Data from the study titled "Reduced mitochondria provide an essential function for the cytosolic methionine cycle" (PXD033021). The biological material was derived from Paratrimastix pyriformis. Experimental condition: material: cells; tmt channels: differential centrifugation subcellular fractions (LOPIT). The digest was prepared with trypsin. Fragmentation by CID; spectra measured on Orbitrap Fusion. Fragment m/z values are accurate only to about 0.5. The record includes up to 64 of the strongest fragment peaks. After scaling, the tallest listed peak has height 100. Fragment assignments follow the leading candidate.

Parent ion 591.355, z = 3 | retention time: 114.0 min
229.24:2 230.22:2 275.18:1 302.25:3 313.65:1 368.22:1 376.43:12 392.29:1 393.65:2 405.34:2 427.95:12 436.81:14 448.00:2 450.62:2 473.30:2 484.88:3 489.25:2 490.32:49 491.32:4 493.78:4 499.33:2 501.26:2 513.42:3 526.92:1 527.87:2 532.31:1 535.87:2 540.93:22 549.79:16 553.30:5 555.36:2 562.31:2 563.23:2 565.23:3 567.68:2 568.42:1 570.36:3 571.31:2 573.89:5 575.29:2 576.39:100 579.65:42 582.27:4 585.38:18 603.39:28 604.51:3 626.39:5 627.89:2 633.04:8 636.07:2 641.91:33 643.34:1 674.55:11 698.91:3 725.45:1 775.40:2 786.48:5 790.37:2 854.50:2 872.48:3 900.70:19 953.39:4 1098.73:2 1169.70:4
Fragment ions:
- y1 +K(tmt), 376.43
- y2 +N, 490.32
- y3 +I, 603.39
- y3++, 302.25
- y4 +A, 674.55
- y6 +PT, 872.48
- y6++, 436.81
- y7++ +N, 493.78
- y8++ +C(cam), 573.89
- b3 +(tmt)-IGL, 513.42
- b4 +L, 626.39
- b5 +C(cam), 786.48
- b6 +N, 900.70
- b7++ +P, 499.33
- b8 +T, 1098.73
- b8++, 549.79
- b9 +A, 1169.70
- b10++ +I, 641.91
- b11++ +N, 698.91
- y2-NH3, 473.30
- y6-H2O++, 427.95
- y7-H2O++, 484.88
- b8-H2O++, 540.93
- b9-H2O++, 576.39
- b10-H2O++, 633.04
- y2 M+1, 491.32
- y3 M+1, 604.51
Putative IDs:
* (tmt)-IGLLC(cam)NPTAINK(tmt)	99%
Theoretical neutral mass: 1771.0432 Da | Share of listed intensity explained: 74% | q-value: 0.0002 | Precursor neutral mass: 1771.043 Da | Stretches of unproven order: I1-L3